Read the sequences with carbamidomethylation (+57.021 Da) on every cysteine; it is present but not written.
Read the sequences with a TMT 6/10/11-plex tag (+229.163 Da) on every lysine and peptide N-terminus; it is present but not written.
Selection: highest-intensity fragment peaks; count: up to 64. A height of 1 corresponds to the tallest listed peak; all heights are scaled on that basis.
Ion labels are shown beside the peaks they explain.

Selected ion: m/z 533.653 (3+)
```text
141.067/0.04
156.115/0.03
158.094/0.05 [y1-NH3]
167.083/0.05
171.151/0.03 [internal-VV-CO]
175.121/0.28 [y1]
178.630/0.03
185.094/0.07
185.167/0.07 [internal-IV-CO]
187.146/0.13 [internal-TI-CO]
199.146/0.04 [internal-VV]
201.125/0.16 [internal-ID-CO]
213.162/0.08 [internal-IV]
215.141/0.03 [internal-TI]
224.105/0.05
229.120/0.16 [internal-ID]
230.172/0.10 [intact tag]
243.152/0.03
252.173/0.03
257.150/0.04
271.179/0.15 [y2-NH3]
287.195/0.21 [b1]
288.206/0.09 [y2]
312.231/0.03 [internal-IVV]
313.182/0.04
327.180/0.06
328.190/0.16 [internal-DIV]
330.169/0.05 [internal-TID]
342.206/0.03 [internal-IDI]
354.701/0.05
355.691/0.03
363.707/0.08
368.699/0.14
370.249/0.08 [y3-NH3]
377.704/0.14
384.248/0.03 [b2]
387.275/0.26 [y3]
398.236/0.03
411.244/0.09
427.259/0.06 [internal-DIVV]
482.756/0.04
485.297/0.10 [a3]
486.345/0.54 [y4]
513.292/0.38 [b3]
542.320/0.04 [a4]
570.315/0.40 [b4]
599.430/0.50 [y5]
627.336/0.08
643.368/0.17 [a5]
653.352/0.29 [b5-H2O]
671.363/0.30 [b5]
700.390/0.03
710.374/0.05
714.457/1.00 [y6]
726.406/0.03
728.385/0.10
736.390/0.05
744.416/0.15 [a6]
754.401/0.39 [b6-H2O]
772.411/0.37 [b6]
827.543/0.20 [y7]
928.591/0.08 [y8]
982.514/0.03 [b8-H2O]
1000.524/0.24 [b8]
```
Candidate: GPEGTTIDIVVLR [high]
Modifications: only the fixed ones; Formula: C68[13C]4H124N17[15N]O22; Matched intensity: 84%; Bonds covered: 12 of 12; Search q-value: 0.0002; Protein match: Carboxyl-terminal protease (Dhaf_4427, B8FVN0); Position in protein: 158-170

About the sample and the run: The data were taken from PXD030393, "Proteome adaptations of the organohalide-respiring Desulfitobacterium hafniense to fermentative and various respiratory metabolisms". This sample is of Desulfitobacterium hafniense DCB-2 origin. Cleaved with trypsin. Setup: Orbitrap Fusion Lumos, HCD.